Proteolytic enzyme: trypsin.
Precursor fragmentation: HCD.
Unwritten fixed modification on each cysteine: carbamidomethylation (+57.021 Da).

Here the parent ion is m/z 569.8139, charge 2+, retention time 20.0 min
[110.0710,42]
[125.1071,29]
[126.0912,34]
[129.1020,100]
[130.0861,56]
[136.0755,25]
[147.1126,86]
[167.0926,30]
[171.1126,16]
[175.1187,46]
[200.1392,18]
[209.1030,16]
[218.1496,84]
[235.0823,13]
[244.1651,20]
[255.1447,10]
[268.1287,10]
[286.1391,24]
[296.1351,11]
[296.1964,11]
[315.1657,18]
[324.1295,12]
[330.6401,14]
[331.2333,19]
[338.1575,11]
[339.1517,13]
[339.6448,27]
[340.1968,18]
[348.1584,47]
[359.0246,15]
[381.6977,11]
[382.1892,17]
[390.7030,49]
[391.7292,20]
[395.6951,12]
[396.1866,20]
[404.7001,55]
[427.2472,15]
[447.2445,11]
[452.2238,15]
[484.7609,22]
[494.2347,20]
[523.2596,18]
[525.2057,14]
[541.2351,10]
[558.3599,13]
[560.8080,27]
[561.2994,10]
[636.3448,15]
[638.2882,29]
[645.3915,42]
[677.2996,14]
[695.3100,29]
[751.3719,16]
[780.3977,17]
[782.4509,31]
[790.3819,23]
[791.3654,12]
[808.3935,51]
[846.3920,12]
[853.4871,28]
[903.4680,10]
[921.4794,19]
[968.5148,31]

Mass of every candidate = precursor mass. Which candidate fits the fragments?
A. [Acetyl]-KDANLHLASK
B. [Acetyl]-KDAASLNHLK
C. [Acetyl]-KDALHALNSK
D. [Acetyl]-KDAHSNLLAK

[Acetyl]-KDAHSNLLAK, choice D.

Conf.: 99%
Peak assignments: [(129.1020, "y1-H2O+"), (147.1126, "y1+"), (218.1496, "y2+"), (130.0861, "y1-NH3+"), (404.7001, "b7++"), (808.3935, "b7+"), (348.1584, "b6++"), (110.0710, "H immonium"), (645.3915, "y6+"), (968.5148, "y9+"), (782.4509, "y7+"), (695.3100, "b6+"), (853.4871, "y8+"), (560.8080, "precursor-H2O++"), (339.6448, "b6-NH3++"), (286.1391, "b2+"), (790.3819, "b7-H2O+"), (484.7609, "y9++"), (391.7292, "y7++"), (396.1866, "b7-NH3++"), (494.2347, "b4+"), (921.4794, "b8+"), (331.2333, "y3+"), (315.1657, "int(SNL)"), (200.1392, "y2-H2O+"), (780.3977, "a7+"), (171.1126, "b1+"), (209.1030, "int(AH)"), (452.2238, "int(HSNL)"), (427.2472, "y8++"), (677.2996, "b6-H2O+"), (339.1517, "b6-H2O++"), (558.3599, "y5+"), (395.6951, "b7-H2O++"), (324.1295, "int(DAH)"), (791.3654, "b7-NH3+"), (296.1351, "int(AHS)"), (903.4680, "b8-H2O+"), (561.2994, "precursor-NH3++"), (268.1287, "b2-H2O+")]